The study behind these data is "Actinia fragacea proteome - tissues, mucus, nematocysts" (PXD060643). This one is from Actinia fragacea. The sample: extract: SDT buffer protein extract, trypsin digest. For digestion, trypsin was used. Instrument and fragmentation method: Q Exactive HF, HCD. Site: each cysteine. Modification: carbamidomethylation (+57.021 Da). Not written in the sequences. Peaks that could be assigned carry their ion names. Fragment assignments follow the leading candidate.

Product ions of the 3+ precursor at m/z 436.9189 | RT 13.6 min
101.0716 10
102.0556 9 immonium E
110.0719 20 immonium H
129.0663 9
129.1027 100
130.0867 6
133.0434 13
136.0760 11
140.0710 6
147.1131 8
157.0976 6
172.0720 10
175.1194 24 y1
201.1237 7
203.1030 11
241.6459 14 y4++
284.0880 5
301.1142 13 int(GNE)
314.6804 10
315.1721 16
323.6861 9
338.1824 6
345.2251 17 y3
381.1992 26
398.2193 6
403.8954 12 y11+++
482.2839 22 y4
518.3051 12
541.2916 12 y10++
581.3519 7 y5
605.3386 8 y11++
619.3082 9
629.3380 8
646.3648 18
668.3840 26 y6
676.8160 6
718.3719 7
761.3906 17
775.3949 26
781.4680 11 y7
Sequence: VKGNELSVHAVR, 0.99
PTMs: none
Elemental formula: C56H97N19O17
Monoisotopic mass: 1307.7310 Da
Explained intensity: 34%
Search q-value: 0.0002
Stretches of unproven order: G3-E5, A10-V11